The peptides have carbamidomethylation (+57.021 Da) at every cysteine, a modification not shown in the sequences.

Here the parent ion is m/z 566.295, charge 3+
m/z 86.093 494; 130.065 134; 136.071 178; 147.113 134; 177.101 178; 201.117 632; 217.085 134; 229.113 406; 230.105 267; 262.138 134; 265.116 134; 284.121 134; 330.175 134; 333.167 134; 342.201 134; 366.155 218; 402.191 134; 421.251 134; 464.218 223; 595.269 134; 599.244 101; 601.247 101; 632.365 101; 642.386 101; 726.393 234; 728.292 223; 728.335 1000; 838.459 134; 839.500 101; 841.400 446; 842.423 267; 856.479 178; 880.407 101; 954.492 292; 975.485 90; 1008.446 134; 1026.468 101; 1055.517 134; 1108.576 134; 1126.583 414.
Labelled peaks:
147.113 → y_1 +K
262.138 → y_2 +D
464.218 → y_4 +MA
728.335 → y_6 +YT
841.400 → y_7 +L
954.492 → y_8 +L
1126.583 → y_10 +AT
342.201 → b_3 +DLI
856.479 → b_8
1108.576 → y_10-H2O
838.459 → b_8-H2O
Putative peptide: DLITQATLLYTMADK (0.99)
Modified residues: none; Theoretical neutral mass: 1695.8753 Da; Bonds covered: 8 of 14; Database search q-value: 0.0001; Source protein: RNA polymerase-associated protein CTR9 homolog (CTR9, Q6PD62); Protein's organism: Homo sapiens; Precursor neutral mass: 1695.863 Da; Order taken from the database: D1-I3, T4-Q5, A6-T7, Y10-T11, M12-A13

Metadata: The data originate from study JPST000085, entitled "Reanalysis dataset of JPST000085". The analysed material came from Homo sapiens. iPSC (585A1) protein digest analysed without prefractionation on a 2-m monolithic silica C18 capillary column, TripleTOF 5600; searched with ProteinPilot, X!Tandem and Comet against UniProt/Swiss-Prot human, 1% FDR. Conditions of this sample: strain: 585A1 induced pluripotent stem cell line; material: cells. Enzyme used for proteolysis: trypsin. Acquisition instrument: TripleTOF 5600.